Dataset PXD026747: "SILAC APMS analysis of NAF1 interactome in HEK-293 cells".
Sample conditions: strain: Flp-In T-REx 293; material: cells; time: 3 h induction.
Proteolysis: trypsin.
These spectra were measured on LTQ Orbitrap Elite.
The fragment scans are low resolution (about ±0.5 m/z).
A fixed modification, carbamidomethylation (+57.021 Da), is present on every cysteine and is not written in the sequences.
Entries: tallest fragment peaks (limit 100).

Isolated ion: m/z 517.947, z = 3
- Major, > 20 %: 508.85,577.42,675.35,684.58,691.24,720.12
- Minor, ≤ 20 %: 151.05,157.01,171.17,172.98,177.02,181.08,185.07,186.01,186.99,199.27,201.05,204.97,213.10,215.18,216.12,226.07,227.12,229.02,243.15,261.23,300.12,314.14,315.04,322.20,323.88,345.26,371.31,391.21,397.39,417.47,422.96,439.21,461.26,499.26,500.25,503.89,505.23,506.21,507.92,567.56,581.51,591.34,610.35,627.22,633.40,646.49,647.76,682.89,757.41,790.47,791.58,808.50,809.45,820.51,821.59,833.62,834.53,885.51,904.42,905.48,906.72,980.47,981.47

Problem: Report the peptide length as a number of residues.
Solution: Number of residues: 13.

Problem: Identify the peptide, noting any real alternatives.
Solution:
1. LADVFYSHEVPLR(+6) (95%)

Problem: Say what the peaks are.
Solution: y11^2 at 684.58 | y11-H2O^2 at 675.35 | y12^2 at 720.12 | y9^2 at 577.42 | y10^2 at 627.22 | y8^2 at 503.89 | b2 at 185.07 | b10^2 at 581.51 | y3 at 391.21 | b3 at 300.12

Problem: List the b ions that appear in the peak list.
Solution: b2, b3 and b10.

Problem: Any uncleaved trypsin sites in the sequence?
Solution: Missed sites: 0.

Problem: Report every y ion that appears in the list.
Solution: y3, y8, y9, y10, y11 and y12.